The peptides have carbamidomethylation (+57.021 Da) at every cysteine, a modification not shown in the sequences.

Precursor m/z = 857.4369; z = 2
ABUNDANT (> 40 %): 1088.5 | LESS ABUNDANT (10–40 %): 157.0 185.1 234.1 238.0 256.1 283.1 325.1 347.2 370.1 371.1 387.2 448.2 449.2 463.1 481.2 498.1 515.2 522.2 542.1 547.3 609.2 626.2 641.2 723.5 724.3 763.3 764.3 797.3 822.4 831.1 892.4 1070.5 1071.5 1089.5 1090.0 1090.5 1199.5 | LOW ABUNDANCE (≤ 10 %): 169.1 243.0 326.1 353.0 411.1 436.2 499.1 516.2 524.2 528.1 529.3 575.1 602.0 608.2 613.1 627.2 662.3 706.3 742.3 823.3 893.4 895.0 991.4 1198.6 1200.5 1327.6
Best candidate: SPANQQPVETDVTLSK [99%]
PTMs: none; Calculated mass: 1712.8581 Da; Matched intensity: 60%; Protein match: CpcD phycobilisome linker-like (Tery_0986, Q117F8); Measured neutral mass: 1712.859 Da; Order not fixed by the main ion series: S1-P2, S15-K16
Peak identities: 157.0 -> a2, 185.1 -> b2, 234.1 -> y2, 238.0 -> b3-H2O, 256.1 -> b3, 347.2 -> y3, 353.0 -> b4-NH3, 370.1 -> b4, 448.2 -> y4, 481.2 -> b5-NH3, 498.1 -> b5, 499.1 -> b5 isotope, 547.3 -> y5, 608.2 -> b6-H2O, 609.2 -> b6-NH3, 626.2 -> b6, 627.2 -> b6 isotope, 662.3 -> y6, 706.3 -> b7-NH3, 763.3 -> y7, 822.4 -> b8, 892.4 -> y8, 893.4 -> y8 isotope, 991.4 -> y9, 1070.5 -> y10-H2O, 1088.5 -> y10, 1089.5 -> y10 isotope, 1198.6 -> y11-H2O, 1199.5 -> y11-NH3, 1200.5 -> y11-NH3 isotope, 1327.6 -> y12-NH3

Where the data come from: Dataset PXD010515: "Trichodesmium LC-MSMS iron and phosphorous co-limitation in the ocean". Sample source (organism): Trichodesmium erythraeum IMS101. Trichodesmium erythraeum IMS101 was grown under replete, iron-limited, phosphorus-limited and Fe/P co-limited conditions. Cell lines had been selected under 380 or 750 ppm CO2 for about 7 years. The study compares label-free proteomes across nutrient and CO2 treatments with three biological replicates each. Conditions of this sample: strain: IMS101. The peptides result from digestion with trypsin. Measurements were performed with Orbitrap Fusion as the instrument. The fragment scans are low resolution (about ±0.5 m/z).